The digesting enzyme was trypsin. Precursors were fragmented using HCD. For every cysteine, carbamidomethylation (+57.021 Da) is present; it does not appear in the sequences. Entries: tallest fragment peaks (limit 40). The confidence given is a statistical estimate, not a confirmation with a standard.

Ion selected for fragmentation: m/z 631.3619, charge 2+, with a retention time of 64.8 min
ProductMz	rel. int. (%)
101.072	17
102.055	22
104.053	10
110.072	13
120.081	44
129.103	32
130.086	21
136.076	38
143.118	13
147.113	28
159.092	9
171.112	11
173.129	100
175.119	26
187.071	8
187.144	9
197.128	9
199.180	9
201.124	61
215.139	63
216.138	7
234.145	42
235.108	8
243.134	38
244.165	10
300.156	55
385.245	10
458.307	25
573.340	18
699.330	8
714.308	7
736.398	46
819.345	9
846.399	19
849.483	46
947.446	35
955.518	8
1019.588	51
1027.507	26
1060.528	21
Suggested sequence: LEGLLYDLAVR, firm, 99%
Modified residues: none
Explained intensity: 41%
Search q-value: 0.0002
Observed mass: 1260.709 Da
Peaks accounted for: {"imm(E)": 102.055, "imm(Y)": 136.076, "y1": 175.119, "a2": 215.139, "b2": 243.134, "b3": 300.156, "y4": 458.307, "y5": 573.340, "y6": 736.398, "y7": 849.483, "y9": 1019.588}